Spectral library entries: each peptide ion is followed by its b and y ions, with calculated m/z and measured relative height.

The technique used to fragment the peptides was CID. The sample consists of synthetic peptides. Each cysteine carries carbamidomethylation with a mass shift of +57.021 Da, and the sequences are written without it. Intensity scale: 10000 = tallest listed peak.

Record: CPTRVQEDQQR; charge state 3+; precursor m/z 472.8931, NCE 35
175.119 (1000) y1
216.122 (100) y3++
258.091 (2700) b2
273.635 (600) y4++
303.178 (1200) y2
307.658 (1200) b5++
338.156 (500) y5++
359.138 (900) b3
371.687 (2300) b6++
402.186 (700) y6++
431.236 (4900) y3
436.208 (1200) b7++
451.720 (2900) y7++
493.722 (3000) b8++
515.240 (300) b4
529.771 (2600) y8++
546.263 (3701) y4
557.751 (700) b9++
580.294 (9600) y9++
614.308 (1600) b5
621.780 (800) b10++
628.821 (10000) y10++
675.306 (7100) y5
742.366 (200) b6
803.364 (900) y6
871.409 (200) b7
902.433 (600) y7

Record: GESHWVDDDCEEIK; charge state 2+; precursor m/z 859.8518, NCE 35
260.197 (400) y2
389.239 (300) y3
411.162 (2400) b4
518.282 (400) y4
521.199 (100) b9++
561.735 (200) y9++
597.242 (4700) b5
601.214 (200) b10++
654.774 (200) y10++
665.736 (200) b11++
678.313 (3601) y5
696.310 (3799) b6
723.304 (2500) y11++
730.257 (1000) b12++
766.820 (8301) y12++
786.799 (400) b13++
793.340 (3201) y6
811.337 (2800) b7
831.341 (300) y13++
908.367 (4199) y7
926.364 (1899) b8
1023.394 (7598) y8
1041.391 (2400) b9
1122.462 (10000) y9
1201.422 (400) b10
1308.541 (6802) y10
1330.464 (700) b11
1445.600 (100) y11
1459.507 (2100) b12
1572.591 (1100) b13

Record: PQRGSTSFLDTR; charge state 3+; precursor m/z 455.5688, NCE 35
252.642 (100) y4++
276.167 (5400) y2
314.164 (200) b6++
326.177 (300) y5++
357.680 (300) b7++
391.194 (1100) y3
431.214 (800) b8++
487.756 (400) b9++
504.278 (1300) y4
526.273 (200) b5
545.270 (10000) b10++
570.294 (200) y10++
627.321 (200) b6
634.323 (200) y11++
651.346 (600) y5
714.353 (300) b7
738.378 (200) y6
861.421 (300) b8

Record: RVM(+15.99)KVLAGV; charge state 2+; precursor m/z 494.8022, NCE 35
175.108 (2162) y2
246.145 (2974) y3
256.177 (1351) b2
315.691 (540) b5++
359.229 (2703) y4
367.217 (540) y7++
372.233 (2703) b6++
403.212 (5674) b3
407.752 (6216) b7++
436.263 (5674) b8++
458.297 (811) y5
531.307 (2703) b4
586.392 (540) y6
630.376 (7568) b5
733.428 (270) y7
743.460 (10000) b6
814.497 (2162) b7
832.496 (270) y8
871.518 (540) b8

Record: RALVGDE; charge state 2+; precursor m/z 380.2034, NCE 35
148.060 (4099) y1
228.146 (300) b2
263.087 (1300) y2
306.677 (700) b6++
320.109 (6099) y3
341.230 (2700) b3
419.177 (2200) y4
440.298 (9600) b4
497.319 (1801) b5
532.261 (300) y5
612.346 (10000) b6

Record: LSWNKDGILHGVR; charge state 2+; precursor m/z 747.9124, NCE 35
274.187 (625) y2
331.209 (2084) y3
376.232 (417) y7++
387.203 (417) b3
433.746 (417) y8++
468.268 (4583) y4
497.793 (417) y9++
501.246 (833) b4
554.815 (2291) y10++
581.352 (6040) y5
582.812 (1666) b10++
611.322 (625) b11++
629.341 (1042) b5
647.854 (7500) y11++
660.857 (417) b12++
691.370 (5415) y12++
694.436 (1459) y6
751.457 (1666) y7
801.389 (625) b7
866.484 (10000) y8
914.473 (2084) b8
994.579 (2917) y9
1027.557 (1459) b9
1108.622 (2291) y10
1164.616 (2291) b10
1221.637 (208) b11
1294.702 (208) y11
1320.706 (1459) b12

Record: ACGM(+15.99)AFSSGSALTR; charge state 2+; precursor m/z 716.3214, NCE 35
232.075 (300) b2
276.167 (1400) y2
289.096 (300) b3
389.251 (1300) y3
436.132 (1300) b4
460.288 (1300) y4
507.169 (1801) b5
547.320 (1100) y5
572.277 (100) y11++
600.788 (1400) y12++
604.341 (3301) y6
654.237 (4199) b6
680.803 (1300) y13++
691.373 (3701) y7
741.269 (700) b7
778.405 (10000) y8
828.302 (800) b8
885.323 (200) b9
925.474 (6401) y9
972.355 (800) b10
996.511 (4500) y10
1043.392 (600) b11
1143.546 (500) y11
1156.476 (1300) b12
1200.568 (3701) y12
1257.524 (500) b13

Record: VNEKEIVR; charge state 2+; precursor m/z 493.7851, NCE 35
175.119 (1000) y1
214.119 (1500) b2
258.661 (200) y4++
274.187 (900) y2
322.708 (300) y5++
343.161 (1200) b3
387.271 (3101) y3
444.251 (10000) y7++
471.256 (400) b4
516.314 (5801) y4
600.299 (700) b5
644.409 (5000) y5
713.383 (500) b6
773.452 (5200) y6
812.451 (1000) b7
887.495 (500) y7

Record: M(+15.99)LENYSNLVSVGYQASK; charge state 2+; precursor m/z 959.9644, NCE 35
305.182 (300) y3
390.169 (400) b3
433.241 (500) y4
504.212 (300) b4
596.304 (600) y5
653.325 (8501) y6
667.276 (1300) b5
752.394 (1700) y7
754.308 (400) b6
829.905 (400) y15++
839.426 (10000) y8
868.351 (700) b7
938.494 (3000) y9
981.435 (1000) b8
1051.578 (1000) y10
1080.503 (3101) b9
1165.621 (1000) y11
1167.535 (700) b10
1252.653 (2400) y12
1266.604 (1400) b11
1323.625 (200) b12
1415.717 (700) y13
1486.688 (300) b13
1529.759 (800) y14
1614.747 (200) b14
1658.802 (300) y15
1685.784 (200) b15

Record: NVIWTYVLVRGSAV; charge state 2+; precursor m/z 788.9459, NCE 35
327.203 (1632) b3
333.177 (2245) y4
489.278 (10000) y5
513.282 (1021) b4
588.346 (7349) y6
614.330 (1632) b5
622.861 (5508) b10++
651.372 (5508) b11++
682.390 (1021) y12++
694.888 (5713) b12++
701.430 (3674) y7
730.406 (9590) b13++
731.924 (4082) y13++
777.393 (1021) b6
800.499 (2856) y8
876.461 (2245) b7
963.562 (2449) y9
989.545 (4082) b8
1064.610 (2856) y10
1088.614 (7144) b9
1244.715 (8569) b10
1250.689 (3674) y11
1301.736 (408) b11
1363.773 (1632) y12
1388.769 (1837) b12

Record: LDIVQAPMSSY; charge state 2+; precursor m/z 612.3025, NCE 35
182.081 (200) y1
269.113 (400) y2
342.202 (600) b3
356.145 (400) y3
441.271 (1200) b4
569.329 (3799) b5
584.238 (10000) y5
640.366 (5601) b6
655.276 (5298) y6
783.334 (1899) y7
868.460 (800) b8
882.403 (400) y8
955.492 (400) b9
1042.524 (500) b10